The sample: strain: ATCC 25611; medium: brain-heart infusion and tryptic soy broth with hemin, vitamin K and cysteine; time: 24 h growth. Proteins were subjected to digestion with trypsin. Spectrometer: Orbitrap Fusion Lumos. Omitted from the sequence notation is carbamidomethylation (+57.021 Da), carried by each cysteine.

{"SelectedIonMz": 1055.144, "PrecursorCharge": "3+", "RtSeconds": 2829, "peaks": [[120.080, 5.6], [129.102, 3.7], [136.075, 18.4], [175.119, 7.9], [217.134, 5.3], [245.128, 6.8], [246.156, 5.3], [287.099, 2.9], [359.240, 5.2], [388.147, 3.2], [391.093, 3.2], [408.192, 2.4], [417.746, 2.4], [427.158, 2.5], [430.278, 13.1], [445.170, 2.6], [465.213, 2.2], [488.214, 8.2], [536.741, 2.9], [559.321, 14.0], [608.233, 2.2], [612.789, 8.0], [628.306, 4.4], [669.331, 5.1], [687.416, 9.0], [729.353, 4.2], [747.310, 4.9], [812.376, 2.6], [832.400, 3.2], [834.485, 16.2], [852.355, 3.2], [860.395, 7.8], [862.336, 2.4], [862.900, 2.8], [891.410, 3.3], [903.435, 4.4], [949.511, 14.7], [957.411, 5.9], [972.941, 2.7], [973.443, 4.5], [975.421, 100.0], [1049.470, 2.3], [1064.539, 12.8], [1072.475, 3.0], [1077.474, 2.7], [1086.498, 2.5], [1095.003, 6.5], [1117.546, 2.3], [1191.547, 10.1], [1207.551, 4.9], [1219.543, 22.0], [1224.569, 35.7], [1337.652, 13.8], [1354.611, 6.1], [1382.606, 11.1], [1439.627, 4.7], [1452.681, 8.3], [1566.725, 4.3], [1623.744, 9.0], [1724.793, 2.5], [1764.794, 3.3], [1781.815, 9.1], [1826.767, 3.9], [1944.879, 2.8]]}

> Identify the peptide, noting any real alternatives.
IDRNETMDPFYGTGNDICDDFKEALAR
Posterior probability: 99%

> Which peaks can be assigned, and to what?
- 120.08: imm. F
- 136.08: imm. Y
- 175.12: y1
- 217.13: internal-PF-CO
- 245.13: internal-PF
- 246.16: y2
- 287.10: internal-GND
- 359.24: y3
- 388.15: internal-TGND
- 391.09: internal-CDD
- 408.19: internal-PFY
- 417.75: y7++
- 430.28: y4
- 465.21: internal-PFYG
- 488.21: b8++
- 536.74: b9++
- 559.32: y5
- 612.79: y10++
- 628.31: b5
- 669.33: y11++
- 687.42: y6
- 729.35: b6
- 812.38: y14++
- 832.40: a7
- 834.49: y7
- 860.40: b7
- 862.90: y15++
- 891.41: y16++
- 949.51: y8
- 957.41: b8-H2O
- 972.94: y17++
- 973.44: y17++ isotope
- 975.42: b8
- 1049.47: prec-NH3+++
- 1064.54: y9
- 1072.48: b9
- 1086.50: y19-NH3++
- 1095.00: y19++
- 1191.55: a10
- 1207.55: y10-NH3
- 1219.54: b10
- 1224.57: y10
- 1337.65: y11
- 1354.61: a11
- 1382.61: b11
- 1439.63: b12
- 1452.68: y12
- 1566.73: y13
- 1623.74: y14
- 1724.79: y15
- 1764.79: y16-NH3
- 1781.82: y16
- 1826.77: b16
- 1944.88: y17

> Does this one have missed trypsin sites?
2, after R3 and K22.

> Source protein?
Hemin-binding protein (CUC04_01960, A0A2G9IES4), residues 411 to 437 (not unique: other genes encoding it, 3).